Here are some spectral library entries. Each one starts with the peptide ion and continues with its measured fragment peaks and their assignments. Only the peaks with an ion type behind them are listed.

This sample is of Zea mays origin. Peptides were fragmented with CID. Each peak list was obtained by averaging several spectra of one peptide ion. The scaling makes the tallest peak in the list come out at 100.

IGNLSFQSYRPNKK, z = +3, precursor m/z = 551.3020
mz 285.15 intens 12 b3
mz 446.75 intens 7 y7++
mz 486.30 intens 8 y4
mz 502.26 intens 4 y8-NH3++
mz 510.77 intens 3 y8++
mz 584.31 intens 26 y9++
mz 627.82 intens 49 y10++
mz 642.40 intens 6 y5
mz 675.35 intens 5 y11-H2O++
mz 684.37 intens 23 y11++
mz 732.38 intens 4 y12-H2O++
mz 741.39 intens 40 y12++
mz 760.89 intens 12 y13-H2O++
mz 761.39 intens 24 y13-NH3++
mz 769.90 intens 97 y13++
mz 770.40 intens 100 y13++ M+1
mz 892.49 intens 9 y7
Confidence in the match: very high

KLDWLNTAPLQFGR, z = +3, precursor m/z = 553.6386
mz 359.20 intens 7 y6++
mz 379.20 intens 5 y3
mz 427.22 intens 7 b7-H2O++
mz 507.26 intens 14 y4
mz 543.28 intens 5 b4
mz 620.34 intens 14 y5
mz 628.37 intens 4 a5
mz 656.36 intens 14 b5
mz 700.37 intens 5 y6-NH3
mz 717.39 intens 100 y6
mz 770.41 intens 14 b6
mz 788.43 intens 6 y7
mz 853.44 intens 11 b7-H2O
mz 871.46 intens 16 b7
mz 924.48 intens 3 b8-H2O
mz 925.47 intens 4 b8-NH3
mz 942.49 intens 7 b8
Confidence in the match: very high